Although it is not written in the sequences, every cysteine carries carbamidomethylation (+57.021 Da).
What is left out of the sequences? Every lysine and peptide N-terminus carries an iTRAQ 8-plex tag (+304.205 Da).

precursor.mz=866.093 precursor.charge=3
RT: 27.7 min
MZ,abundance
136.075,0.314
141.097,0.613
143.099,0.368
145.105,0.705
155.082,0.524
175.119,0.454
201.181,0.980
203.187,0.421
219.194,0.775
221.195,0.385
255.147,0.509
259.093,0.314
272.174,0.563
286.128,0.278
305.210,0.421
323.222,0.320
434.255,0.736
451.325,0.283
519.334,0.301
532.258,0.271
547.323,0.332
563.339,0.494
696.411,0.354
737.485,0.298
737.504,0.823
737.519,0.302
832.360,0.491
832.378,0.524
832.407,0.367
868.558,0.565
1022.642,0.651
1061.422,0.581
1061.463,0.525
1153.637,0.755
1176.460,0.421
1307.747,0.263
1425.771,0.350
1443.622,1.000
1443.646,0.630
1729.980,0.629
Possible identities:
* KMPGMPGIDNDNWEMPR [confident]
Mods: only the fixed ones
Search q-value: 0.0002
Observed mass: 2595.257 Da
Residues the ladder does not order: P3-G4, P6-G7, N10-D11, N12-W13, E14-M15
Peak annotations: [(175.119, "y1"), (272.174, "y2"), (532.258, "y4"), (832.378, "y6"), (1061.463, "y8"), (1176.460, "y9"), (1443.622, "y12"), (737.519, "b1"), (868.558, "b2"), (1022.642, "b4"), (1307.747, "b7"), (255.147, "y2-NH3")]

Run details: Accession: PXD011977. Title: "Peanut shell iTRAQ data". organism=Arachis hypogaea. Conditions of this sample: run type: fraction series; material: shell; extract: high-pH reversed-phase peptide fraction; itraq channels: mixed treatment conditions. Proteolysis was carried out with trypsin. The spectra were recorded on TripleTOF 5600.